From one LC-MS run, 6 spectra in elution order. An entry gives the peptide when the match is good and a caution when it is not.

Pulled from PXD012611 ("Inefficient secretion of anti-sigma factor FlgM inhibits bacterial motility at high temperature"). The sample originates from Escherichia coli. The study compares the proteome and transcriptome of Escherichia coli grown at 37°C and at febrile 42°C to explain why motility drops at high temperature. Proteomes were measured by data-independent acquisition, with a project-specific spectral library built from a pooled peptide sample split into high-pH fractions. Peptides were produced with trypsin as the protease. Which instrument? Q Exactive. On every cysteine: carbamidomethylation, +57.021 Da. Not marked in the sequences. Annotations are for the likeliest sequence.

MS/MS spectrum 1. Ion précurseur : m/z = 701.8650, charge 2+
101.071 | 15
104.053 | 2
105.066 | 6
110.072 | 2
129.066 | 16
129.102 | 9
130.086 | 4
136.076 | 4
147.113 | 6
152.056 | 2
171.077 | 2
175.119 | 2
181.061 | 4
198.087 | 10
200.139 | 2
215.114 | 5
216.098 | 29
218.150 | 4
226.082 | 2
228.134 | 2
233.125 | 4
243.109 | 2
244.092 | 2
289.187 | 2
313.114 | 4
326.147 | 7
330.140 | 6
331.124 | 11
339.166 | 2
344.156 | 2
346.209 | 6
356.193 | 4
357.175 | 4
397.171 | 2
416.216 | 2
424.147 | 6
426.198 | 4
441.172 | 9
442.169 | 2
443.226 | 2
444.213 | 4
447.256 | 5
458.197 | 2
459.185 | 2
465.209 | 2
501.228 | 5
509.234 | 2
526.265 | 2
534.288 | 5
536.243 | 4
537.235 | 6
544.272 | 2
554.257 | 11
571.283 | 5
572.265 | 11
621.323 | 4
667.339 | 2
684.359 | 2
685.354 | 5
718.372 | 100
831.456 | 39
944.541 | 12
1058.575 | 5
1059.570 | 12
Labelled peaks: y(1) = 147.113, y(2) = 218.150, y(3) = 289.187, y(4) = 346.209, y(5) = 447.256, y(6) = 534.288, y(7) = 621.323, y(8) = 718.372, y(9) = 831.456, y(10) = 944.541, y(11) = 1058.575, b(2) = 129.066, b(3) = 216.098, b(4) = 344.156, b(5) = 458.197, b(6) = 571.283, y(1)-H2O = 129.102, y(1)-NH3 = 130.086, y(2)-H2O = 200.139, b(3)-H2O = 198.087, b(4)-H2O = 326.147, b(5)-NH3 = 441.172, b(6)-NH3 = 554.257, b(7)-NH3 = 667.339, a(2) = 101.071, internal QN-CO = 215.114, internal NI = 228.134, internal QN = 243.109, internal SQN = 330.140, internal QNI = 356.193, internal SQNI = 443.226, internal PSSTGA = 501.228, y(11) 13C = 1059.570
Suggested sequence: GASQNIIPSSTGAAK picked at isotope +1 [90%]
Modified residues: none
Molecular formula: C58H100N18O22
Observed mass: 1401.715 Da (M+1 peak)

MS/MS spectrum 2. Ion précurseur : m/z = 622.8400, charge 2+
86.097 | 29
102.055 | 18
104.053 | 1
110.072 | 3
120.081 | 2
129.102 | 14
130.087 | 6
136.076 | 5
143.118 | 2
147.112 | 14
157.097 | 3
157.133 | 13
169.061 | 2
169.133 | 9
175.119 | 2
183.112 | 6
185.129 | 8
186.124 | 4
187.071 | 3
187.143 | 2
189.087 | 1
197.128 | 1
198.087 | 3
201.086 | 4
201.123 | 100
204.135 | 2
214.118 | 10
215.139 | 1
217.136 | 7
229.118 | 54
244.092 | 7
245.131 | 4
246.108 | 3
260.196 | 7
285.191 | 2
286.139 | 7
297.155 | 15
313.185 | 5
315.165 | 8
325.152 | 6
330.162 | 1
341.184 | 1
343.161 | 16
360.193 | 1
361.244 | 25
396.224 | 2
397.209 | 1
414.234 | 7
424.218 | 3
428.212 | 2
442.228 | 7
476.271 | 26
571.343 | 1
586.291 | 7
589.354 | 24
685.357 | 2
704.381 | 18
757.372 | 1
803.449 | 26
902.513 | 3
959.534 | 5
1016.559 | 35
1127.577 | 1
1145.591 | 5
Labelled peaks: no assignments
Suggested sequence: unknown
Observed mass: 1243.665 Da

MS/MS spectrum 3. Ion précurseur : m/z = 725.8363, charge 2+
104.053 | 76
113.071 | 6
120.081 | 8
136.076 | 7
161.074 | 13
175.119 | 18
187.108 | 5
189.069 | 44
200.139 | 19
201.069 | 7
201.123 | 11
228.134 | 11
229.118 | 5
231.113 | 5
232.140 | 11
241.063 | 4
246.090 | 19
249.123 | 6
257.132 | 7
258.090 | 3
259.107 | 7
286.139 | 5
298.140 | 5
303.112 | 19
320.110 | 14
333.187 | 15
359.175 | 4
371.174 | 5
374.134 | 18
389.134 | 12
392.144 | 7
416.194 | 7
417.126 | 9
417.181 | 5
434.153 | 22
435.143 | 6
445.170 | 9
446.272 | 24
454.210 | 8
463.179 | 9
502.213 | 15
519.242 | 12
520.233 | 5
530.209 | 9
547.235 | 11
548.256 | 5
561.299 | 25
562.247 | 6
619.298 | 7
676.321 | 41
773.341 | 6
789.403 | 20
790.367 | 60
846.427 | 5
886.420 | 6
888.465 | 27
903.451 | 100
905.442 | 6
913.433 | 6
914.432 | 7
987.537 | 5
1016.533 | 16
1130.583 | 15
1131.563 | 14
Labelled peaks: no assignments
Suggested sequence: unknown
Observed mass: 1449.658 Da

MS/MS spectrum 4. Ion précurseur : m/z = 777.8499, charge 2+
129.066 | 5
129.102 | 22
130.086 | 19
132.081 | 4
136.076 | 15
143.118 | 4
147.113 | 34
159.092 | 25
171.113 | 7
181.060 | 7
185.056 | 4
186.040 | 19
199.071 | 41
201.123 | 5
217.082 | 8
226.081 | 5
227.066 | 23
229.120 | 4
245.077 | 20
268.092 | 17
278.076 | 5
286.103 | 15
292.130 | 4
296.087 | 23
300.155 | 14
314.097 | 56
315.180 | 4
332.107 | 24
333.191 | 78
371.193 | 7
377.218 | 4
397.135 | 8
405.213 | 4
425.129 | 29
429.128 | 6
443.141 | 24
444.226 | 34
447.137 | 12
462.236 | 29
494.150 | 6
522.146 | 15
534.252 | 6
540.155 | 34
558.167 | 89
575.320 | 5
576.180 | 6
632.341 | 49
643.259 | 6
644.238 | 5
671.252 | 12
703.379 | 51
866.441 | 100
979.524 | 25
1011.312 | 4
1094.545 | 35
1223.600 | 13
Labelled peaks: no assignments
Suggested sequence: unassigned
Observed mass: 1553.685 Da

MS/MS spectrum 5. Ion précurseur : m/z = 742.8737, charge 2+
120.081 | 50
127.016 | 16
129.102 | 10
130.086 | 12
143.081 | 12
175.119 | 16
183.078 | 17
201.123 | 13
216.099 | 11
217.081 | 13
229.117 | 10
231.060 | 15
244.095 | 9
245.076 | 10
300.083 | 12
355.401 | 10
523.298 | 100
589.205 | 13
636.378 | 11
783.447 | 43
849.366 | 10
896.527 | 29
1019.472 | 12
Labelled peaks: no assignments
Suggested sequence: unassigned
Observed mass: 1483.733 Da

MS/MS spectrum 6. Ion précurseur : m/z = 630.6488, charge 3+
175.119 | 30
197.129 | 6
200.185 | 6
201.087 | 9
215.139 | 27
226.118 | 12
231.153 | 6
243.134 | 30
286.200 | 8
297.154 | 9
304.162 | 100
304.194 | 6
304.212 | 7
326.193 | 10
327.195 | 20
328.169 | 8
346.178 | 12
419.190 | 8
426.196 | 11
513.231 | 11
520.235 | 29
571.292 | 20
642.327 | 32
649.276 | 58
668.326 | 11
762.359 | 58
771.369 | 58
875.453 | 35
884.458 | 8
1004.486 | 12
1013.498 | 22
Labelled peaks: no assignments
Suggested sequence: unknown
Observed mass: 1888.925 Da